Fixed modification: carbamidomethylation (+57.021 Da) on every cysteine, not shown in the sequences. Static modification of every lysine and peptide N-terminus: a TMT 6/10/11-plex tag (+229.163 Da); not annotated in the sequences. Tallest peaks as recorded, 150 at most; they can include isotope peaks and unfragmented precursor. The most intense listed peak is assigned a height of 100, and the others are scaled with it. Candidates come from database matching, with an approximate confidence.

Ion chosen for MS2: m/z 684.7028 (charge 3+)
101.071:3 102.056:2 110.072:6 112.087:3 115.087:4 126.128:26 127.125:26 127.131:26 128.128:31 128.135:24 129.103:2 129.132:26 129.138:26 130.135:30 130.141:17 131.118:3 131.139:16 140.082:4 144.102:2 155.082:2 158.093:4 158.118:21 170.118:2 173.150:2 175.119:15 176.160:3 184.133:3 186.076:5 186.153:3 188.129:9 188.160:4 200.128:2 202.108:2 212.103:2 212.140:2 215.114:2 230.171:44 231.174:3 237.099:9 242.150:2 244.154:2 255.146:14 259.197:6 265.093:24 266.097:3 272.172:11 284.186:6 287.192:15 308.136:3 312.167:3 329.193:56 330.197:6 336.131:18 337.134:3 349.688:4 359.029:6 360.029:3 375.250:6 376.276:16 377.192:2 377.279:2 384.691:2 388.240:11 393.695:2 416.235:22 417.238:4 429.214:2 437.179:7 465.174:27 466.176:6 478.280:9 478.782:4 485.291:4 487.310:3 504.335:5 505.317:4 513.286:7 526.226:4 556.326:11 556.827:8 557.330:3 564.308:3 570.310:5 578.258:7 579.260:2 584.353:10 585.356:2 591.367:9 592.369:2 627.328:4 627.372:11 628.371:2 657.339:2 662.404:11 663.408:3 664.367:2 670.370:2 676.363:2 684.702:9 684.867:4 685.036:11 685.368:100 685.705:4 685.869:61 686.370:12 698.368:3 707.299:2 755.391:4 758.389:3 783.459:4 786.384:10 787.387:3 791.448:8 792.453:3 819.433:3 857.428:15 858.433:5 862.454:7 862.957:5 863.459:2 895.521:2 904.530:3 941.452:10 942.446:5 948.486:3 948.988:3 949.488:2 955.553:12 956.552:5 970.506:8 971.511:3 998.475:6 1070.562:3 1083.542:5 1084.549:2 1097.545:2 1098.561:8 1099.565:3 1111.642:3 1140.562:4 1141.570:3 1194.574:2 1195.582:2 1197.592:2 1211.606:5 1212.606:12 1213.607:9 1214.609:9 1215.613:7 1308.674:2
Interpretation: GEPGGAGADGVPGKDGPR
Posterior probability: 0.99
Not ruled out: none
Chemical formula: C81[13C]8H144N24[15N]2O29
Explained intensity: 47%
Bond coverage: 13 of 17
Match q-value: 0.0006
Source protein: Collagen alpha-1(III) chain (Col3a1, P08121)
Location: 743-760
Observed mass: 2051.087 Da
Order not shown by the fragments: A8-D9, P12-D15
Labelled peaks:
* 329.193 = y3
* 230.171 = whole tag
* 128.128 = reporter
* 130.135 = reporter
* 126.128 = reporter
* 129.132 = reporter
* 127.125 = reporter
* 127.131 = reporter
* 129.138 = reporter
* 128.135 = reporter
* 416.235 = b2
* 130.141 = reporter
* 131.139 = reporter
* 287.192 = b1
* 175.119 = y1
* 255.146 = y2-NH3
* 955.553 = y7
* 556.326 = y9^2
* 388.240 = a2
* 685.036 = precursor^3 13C
* 272.172 = y2
* 941.452 = b9
* 684.702 = precursor^3
* 478.280 = y7^2
* 556.827 = y9^2 13C
* 862.454 = b15^2
* 513.286 = b3
* 259.197 = a1
* 998.475 = b10
* 330.197 = y3 13C
* 956.552 = y7 13C
* 862.957 = b15^2 13C
* 570.310 = b4
* 158.093 = y1-NH3
* 755.391 = b7
* 417.238 = b2 13C
* 485.291 = a3
* 627.328 = b5
* 478.782 = y7^2 13C
* 312.167 = y3-NH3
* 698.368 = b6
* 1111.642 = y9
* 112.087 = immonium R-NH3
* 231.174 = whole tag 13C
* 557.330 = y9^2 13C2
* 863.459 = b15^2 13C2
* 670.370 = a6
* 1097.545 = b11
* 212.103 = internal PGG
* 102.056 = immonium E

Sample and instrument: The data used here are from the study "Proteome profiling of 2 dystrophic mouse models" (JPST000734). The sample derives from Mus musculus. The sample: strain: C57BL/6 background; material: tibialis anterior muscle; health: mixed: healthy and Duchenne muscular dystrophy models; time: 16 weeks of age; multiplexed genotypes: wild type, mdx, mdx52 (3 mice each); fraction: IEF fraction 45. Proteolysis: trypsin. Instrument: Q Exactive (fragmentation by HCD).